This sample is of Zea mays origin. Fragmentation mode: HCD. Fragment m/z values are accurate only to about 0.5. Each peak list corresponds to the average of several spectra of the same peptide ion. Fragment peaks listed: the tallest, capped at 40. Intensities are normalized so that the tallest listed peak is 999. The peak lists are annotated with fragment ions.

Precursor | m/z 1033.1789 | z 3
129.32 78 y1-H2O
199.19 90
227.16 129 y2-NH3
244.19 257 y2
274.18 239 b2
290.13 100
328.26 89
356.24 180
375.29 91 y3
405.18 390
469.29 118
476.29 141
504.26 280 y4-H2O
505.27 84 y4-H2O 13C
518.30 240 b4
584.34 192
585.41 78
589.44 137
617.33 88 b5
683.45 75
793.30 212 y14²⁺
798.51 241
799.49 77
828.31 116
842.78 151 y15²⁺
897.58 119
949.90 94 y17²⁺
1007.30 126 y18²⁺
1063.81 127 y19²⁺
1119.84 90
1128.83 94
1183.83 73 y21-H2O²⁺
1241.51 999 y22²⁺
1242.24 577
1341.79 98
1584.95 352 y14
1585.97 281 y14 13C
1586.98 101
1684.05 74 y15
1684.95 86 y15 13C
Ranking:
  IC[Carbamidomethyl]EDVPEELDVDVPGLSERPINVFMPK: fairly high, 90%
Modified residues: carbamidomethylation on C2
Chemical formula: C136H217N33O45S2
Monoisotopic mass: 3096.5148 Da
Order not fixed by the main ion series: I1-C2, E3-D4, P6-E8, V11-D12, P14-F24, P26-K27